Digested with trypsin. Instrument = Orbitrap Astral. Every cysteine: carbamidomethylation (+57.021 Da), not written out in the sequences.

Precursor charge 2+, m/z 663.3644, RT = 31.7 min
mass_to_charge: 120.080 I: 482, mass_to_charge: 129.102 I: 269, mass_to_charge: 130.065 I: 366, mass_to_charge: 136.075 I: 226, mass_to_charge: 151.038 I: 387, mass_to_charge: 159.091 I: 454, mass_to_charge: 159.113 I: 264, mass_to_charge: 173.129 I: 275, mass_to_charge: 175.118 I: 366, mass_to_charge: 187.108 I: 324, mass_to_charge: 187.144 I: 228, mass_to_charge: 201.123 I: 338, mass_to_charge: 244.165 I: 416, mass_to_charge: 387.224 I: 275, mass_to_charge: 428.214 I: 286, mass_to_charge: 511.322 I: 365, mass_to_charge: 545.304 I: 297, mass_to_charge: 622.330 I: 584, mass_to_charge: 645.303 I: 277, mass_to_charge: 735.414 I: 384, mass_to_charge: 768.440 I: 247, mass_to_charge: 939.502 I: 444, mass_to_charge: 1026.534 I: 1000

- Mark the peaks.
  y1 +R = 175.118, y6 = 622.330, y7 +L = 735.414, y9 +GF = 939.502, y10 +S = 1026.534, b2 +VS = 187.108, b4 +LS = 387.224, a2 = 159.113, int(SL-CO) = 173.129, int(SL) = 201.123, imm. F = 120.080

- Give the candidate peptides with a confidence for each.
  VSLSGFLGFTAAR
Confidence: confident, 99%

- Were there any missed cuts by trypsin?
  None were missed.

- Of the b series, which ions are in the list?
  b2 and b4.

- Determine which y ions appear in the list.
  y1, y6, y7, y9 and y10.

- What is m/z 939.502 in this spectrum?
  The peak at m/z 939.502 is y9: the last 9 residues (GFLGFTAAR), charge 1+.